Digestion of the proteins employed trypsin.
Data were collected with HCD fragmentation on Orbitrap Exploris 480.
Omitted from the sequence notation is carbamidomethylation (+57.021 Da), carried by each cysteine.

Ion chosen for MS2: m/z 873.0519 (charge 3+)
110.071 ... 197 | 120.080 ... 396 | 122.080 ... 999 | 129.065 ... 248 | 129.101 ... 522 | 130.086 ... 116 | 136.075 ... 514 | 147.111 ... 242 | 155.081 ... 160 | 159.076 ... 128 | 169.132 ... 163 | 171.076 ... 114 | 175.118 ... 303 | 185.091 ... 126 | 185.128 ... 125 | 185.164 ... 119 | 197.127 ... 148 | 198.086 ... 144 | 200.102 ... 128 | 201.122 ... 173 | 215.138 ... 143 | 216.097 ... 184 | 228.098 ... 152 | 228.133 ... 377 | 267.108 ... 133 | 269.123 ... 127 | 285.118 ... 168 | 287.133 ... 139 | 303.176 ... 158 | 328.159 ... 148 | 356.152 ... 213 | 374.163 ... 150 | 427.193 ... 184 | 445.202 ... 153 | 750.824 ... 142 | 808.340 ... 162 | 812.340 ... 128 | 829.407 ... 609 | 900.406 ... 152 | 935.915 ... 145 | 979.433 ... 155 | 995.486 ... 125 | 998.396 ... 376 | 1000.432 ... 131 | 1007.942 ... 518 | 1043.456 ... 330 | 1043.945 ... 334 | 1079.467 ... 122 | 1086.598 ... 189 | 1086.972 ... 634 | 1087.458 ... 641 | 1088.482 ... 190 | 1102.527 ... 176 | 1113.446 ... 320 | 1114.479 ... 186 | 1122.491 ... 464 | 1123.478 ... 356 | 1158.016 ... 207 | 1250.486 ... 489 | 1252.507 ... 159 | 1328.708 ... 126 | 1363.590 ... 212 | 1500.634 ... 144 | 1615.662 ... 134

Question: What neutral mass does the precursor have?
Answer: (m/z − 1.00728) × 3 = 2616.134 Da.

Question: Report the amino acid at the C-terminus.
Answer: R = arginine.

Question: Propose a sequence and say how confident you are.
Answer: GASSAASAGSAAIDHIHDWFCGSEGR
Certainty: 99%

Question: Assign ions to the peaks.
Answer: y1 (175.118), y7 (812.340), y8 (998.396), y9 (1113.446), y10 (1250.486), y11 (1363.590), y12 (1500.634), y12²⁺ (750.824), y13 (1615.662), y13²⁺ (808.340), y15²⁺ (900.406), y16²⁺ (935.915), y17²⁺ (979.433), y18²⁺ (1007.942), y19²⁺ (1043.456), y20²⁺ (1086.972), y21²⁺ (1122.491), y22²⁺ (1158.016), b2 (129.065), b3 (216.097), b5 (374.163), b6 (445.202), b3-H2O (198.086), b4-H2O (285.118), b5-H2O (356.152), b6-H2O (427.193), internal-AS (159.076), internal-AI (185.128), internal-ASAG (287.133), Imm-H (110.071), Imm-F (120.080)

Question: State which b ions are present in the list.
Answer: b2, b3, b5 and b6.